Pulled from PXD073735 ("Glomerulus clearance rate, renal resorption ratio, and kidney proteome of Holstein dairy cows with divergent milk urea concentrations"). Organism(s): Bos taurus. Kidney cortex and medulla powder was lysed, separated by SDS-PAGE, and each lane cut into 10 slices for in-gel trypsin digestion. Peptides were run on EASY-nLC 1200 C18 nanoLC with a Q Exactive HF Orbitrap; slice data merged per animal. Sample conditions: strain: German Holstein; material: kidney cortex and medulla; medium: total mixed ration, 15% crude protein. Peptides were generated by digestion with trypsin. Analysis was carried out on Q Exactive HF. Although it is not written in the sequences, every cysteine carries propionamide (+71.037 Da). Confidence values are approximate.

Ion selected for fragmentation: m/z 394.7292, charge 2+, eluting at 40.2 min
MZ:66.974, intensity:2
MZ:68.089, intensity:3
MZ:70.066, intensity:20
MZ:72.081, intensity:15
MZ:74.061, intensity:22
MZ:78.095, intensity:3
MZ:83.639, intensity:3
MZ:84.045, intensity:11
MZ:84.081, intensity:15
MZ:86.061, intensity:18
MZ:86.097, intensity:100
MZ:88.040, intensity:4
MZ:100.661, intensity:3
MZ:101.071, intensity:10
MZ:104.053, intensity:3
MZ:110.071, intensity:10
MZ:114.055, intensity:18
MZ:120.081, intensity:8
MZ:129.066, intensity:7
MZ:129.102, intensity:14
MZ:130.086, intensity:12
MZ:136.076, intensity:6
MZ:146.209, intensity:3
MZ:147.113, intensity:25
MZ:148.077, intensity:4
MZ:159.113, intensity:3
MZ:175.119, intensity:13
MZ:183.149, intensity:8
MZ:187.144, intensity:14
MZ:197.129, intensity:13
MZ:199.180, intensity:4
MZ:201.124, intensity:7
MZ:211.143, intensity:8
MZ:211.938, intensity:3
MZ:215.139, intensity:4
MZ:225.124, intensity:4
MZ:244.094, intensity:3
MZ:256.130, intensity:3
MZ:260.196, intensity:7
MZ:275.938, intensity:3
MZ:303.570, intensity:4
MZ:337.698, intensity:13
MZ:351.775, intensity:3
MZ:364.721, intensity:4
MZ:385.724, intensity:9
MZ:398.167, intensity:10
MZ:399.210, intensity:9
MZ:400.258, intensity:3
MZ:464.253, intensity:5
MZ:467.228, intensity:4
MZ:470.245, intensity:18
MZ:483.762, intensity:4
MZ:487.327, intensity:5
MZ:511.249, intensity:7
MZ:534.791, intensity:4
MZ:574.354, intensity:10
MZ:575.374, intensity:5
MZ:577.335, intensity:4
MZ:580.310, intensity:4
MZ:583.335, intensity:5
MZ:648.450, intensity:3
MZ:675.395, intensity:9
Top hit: [Acetyl]-ATSNLLK (99%)
PTMs: acetylation on the N-terminus
Calculated monoisotopic mass: 787.4440 Da
Cleavages seen: 5 of 6
Protein's organism: Bos taurus
Fragment assignments:
MZ:66.974, intensity:2, ion:none
MZ:68.089, intensity:3, ion:none
MZ:70.066, intensity:20, ion:none
MZ:72.081, intensity:15, ion:none
MZ:74.061, intensity:22, ion:imm. T
MZ:78.095, intensity:3, ion:none
MZ:83.639, intensity:3, ion:none
MZ:84.045, intensity:11, ion:none
MZ:84.081, intensity:15, ion:imm. K-17
MZ:86.061, intensity:18, ion:a1
MZ:86.097, intensity:100, ion:imm. L/I
MZ:88.040, intensity:4, ion:none
MZ:100.661, intensity:3, ion:none
MZ:101.071, intensity:10, ion:none
MZ:104.053, intensity:3, ion:none
MZ:110.071, intensity:10, ion:none
MZ:114.055, intensity:18, ion:b1
MZ:120.081, intensity:8, ion:none
MZ:129.066, intensity:7, ion:none
MZ:129.102, intensity:14, ion:y1-18
MZ:130.086, intensity:12, ion:y1-17
MZ:136.076, intensity:6, ion:none
MZ:146.209, intensity:3, ion:none
MZ:147.113, intensity:25, ion:y1
MZ:148.077, intensity:4, ion:none
MZ:159.113, intensity:3, ion:none
MZ:175.119, intensity:13, ion:none
MZ:183.149, intensity:8, ion:none
MZ:187.144, intensity:14, ion:none
MZ:197.129, intensity:13, ion:none
MZ:199.180, intensity:4, ion:none
MZ:201.124, intensity:7, ion:none
MZ:211.143, intensity:8, ion:none
MZ:211.938, intensity:3, ion:none
MZ:215.139, intensity:4, ion:none
MZ:225.124, intensity:4, ion:none
MZ:244.094, intensity:3, ion:none
MZ:256.130, intensity:3, ion:none
MZ:260.196, intensity:7, ion:y2
MZ:275.938, intensity:3, ion:none
MZ:303.570, intensity:4, ion:none
MZ:337.698, intensity:13, ion:none
MZ:351.775, intensity:3, ion:none
MZ:364.721, intensity:4, ion:none
MZ:385.724, intensity:9, ion:p-18^2
MZ:398.167, intensity:10, ion:b4-18
MZ:399.210, intensity:9, ion:none
MZ:400.258, intensity:3, ion:none
MZ:464.253, intensity:5, ion:none
MZ:467.228, intensity:4, ion:none
MZ:470.245, intensity:18, ion:none
MZ:483.762, intensity:4, ion:none
MZ:487.327, intensity:5, ion:y4
MZ:511.249, intensity:7, ion:b5-18
MZ:534.791, intensity:4, ion:none
MZ:574.354, intensity:10, ion:y5
MZ:575.374, intensity:5, ion:none
MZ:577.335, intensity:4, ion:none
MZ:580.310, intensity:4, ion:none
MZ:583.335, intensity:5, ion:none
MZ:648.450, intensity:3, ion:none
MZ:675.395, intensity:9, ion:y6